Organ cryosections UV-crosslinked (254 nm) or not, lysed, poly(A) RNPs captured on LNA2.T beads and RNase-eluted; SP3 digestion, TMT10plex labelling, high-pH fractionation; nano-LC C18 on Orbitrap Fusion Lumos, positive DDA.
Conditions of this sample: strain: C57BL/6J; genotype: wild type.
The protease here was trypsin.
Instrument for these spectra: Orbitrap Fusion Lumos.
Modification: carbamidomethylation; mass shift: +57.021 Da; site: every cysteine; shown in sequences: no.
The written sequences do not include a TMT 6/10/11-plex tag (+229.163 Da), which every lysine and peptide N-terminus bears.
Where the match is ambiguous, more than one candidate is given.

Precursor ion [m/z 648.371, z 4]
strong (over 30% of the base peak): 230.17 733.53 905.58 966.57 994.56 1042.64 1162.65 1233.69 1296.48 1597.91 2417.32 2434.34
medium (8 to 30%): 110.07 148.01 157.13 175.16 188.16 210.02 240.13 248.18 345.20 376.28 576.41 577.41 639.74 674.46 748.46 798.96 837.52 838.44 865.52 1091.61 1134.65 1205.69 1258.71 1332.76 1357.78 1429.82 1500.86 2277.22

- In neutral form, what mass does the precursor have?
  Subtract 1.00728 from the m/z and multiply the result by 4: 2589.455 Da.

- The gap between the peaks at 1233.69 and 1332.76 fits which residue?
  The peaks are 99.07 apart, matching valine (V) with residue mass 99.07.

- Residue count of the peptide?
  It contains 15 residues.

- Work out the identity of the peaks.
  376.28 y1+; 733.53 y2+; 905.58 y4+; 1042.64 y5+; 1258.71 y7+; 1357.78 y8+; 798.96 y11++; 345.20 b1+; 865.52 b3+; 994.56 b4+; 1091.61 b5+; 1162.65 b6+; 1233.69 b7+; 1332.76 b8+; 674.46 a2+; 837.52 a3+; 966.57 a4+; 1134.65 a6+; 1205.69 a7+; 240.13 int(PAA); 110.07 immonium H; 230.17 whole tag

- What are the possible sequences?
  DKYEPAAVSEHGDKK
Chance of being right: 0.99
Alternatives: n/a

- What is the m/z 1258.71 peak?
  What appears at m/z 1258.71 is y7+, namely the last 7 residues (SEHGDKK), charge 1+.